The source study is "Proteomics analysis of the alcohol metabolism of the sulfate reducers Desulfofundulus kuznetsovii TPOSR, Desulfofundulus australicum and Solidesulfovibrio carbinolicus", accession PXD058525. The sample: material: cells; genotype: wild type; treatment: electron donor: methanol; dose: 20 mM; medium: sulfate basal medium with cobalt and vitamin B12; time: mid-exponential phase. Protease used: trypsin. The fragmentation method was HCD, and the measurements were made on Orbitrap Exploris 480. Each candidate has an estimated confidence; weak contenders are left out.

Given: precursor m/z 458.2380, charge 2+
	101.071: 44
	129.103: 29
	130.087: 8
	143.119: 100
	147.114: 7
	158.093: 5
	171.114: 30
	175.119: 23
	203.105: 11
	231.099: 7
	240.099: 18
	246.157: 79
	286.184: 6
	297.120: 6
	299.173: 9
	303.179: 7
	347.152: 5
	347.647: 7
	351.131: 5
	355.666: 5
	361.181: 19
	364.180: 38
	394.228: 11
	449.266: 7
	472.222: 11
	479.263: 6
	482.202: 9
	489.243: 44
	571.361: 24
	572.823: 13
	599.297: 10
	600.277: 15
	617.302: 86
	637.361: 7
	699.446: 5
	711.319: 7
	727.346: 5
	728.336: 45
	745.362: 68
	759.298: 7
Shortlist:
1. GLQQQDAR, probability 99%
Elemental formula: C36H62N14O14
Monoisotopic mass: 914.4570 Da
Backbone bonds with an ion: 6 of 7
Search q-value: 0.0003
Annotation:
	101.071: 44 = imm(Q)
	129.103: 29 = ?
	130.087: 8 = ?
	143.119: 100 = a2+
	147.114: 7 = ?
	158.093: 5 = y1-NH3+
	171.114: 30 = b2+
	175.119: 23 = y1+
	203.105: 11 = ?
	231.099: 7 = ?
	240.099: 18 = ?
	246.157: 79 = y2+
	286.184: 6 = ?
	297.120: 6 = ?
	299.173: 9 = b3+
	303.179: 7 = ?
	347.152: 5 = ?
	347.647: 7 = ?
	351.131: 5 = ?
	355.666: 5 = ?
	361.181: 19 = y3+
	364.180: 38 = y6-H2O++
	394.228: 11 = ?
	449.266: 7 = ?
	472.222: 11 = y4-NH3+
	479.263: 6 = ?
	482.202: 9 = ?
	489.243: 44 = y4+
	571.361: 24 = ?
	572.823: 13 = ?
	599.297: 10 = y5-H2O+
	600.277: 15 = y5-NH3+
	617.302: 86 = y5+
	637.361: 7 = ?
	699.446: 5 = ?
	711.319: 7 = ?
	727.346: 5 = y6-H2O+
	728.336: 45 = y6-NH3+
	745.362: 68 = y6+
	759.298: 7 = ?